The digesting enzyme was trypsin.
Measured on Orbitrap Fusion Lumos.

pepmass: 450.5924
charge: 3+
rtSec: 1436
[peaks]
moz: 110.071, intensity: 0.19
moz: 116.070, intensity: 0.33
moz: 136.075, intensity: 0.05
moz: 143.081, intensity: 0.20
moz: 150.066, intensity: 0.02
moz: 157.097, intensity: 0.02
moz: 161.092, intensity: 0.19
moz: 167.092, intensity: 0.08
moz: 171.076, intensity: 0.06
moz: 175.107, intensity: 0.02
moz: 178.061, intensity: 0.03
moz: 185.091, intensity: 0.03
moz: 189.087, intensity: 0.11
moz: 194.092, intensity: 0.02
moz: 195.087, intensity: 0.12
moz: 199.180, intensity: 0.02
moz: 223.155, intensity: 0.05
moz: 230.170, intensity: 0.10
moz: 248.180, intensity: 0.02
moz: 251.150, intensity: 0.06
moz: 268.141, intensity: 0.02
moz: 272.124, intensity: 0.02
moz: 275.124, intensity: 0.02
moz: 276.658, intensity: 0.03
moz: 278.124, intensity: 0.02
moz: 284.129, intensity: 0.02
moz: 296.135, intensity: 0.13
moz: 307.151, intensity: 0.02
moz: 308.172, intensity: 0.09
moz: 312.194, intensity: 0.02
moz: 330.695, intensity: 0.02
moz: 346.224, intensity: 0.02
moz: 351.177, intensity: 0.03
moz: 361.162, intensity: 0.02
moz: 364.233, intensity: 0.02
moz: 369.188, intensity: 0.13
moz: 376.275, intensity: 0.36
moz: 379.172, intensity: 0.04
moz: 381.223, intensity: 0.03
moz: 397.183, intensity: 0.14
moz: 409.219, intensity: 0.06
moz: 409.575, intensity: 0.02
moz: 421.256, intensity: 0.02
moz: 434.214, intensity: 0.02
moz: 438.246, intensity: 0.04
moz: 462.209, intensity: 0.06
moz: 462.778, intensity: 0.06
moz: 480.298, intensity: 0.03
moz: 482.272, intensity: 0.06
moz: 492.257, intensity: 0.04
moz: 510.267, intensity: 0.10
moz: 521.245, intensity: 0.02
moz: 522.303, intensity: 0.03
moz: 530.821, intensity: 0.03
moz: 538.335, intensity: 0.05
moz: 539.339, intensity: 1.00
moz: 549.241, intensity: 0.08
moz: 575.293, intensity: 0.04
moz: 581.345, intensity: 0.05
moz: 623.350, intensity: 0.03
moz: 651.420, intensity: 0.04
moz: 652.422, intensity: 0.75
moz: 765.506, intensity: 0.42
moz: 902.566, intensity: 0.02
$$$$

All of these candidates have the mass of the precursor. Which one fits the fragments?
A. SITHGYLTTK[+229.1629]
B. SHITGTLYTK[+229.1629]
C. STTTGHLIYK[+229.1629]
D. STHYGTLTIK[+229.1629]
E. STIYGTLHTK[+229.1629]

Option C. Matched fragment ions of the b and y series: 1 for A, 1 for B, 9 for C, 3 for D and 4 for E.

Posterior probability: 99%
Ions assigned: 376.275 (y1 +K[+229.1629]), 539.339 (y2 +Y), 652.422 (y3 +I), 765.506 (y4 +L), 902.566 (y5 +H), 480.298 (y6(2+) +G), 530.821 (y7(2+) +T), 581.345 (y8(2+) +T), 189.087 (b2 +ST), 623.350 (y9-NH3(2+)), 171.076 (b2-H2O), 272.124 (b3-H2O), 284.129 (b6-H2O(2+)), 161.092 (a2), 167.092 (internal GH-CO), 195.087 (internal GH), 223.155 (internal HL-CO), 251.150 (internal HL), 278.124 (internal TGH-H2O), 296.135 (internal TGH), 308.172 (internal GHL), 364.233 (internal HLI), 397.183 (internal TTGH), 409.219 (internal TGHL), 421.256 (internal GHLI), 110.071 (immonium H), 136.075 (immonium Y), 230.170 (whole tag)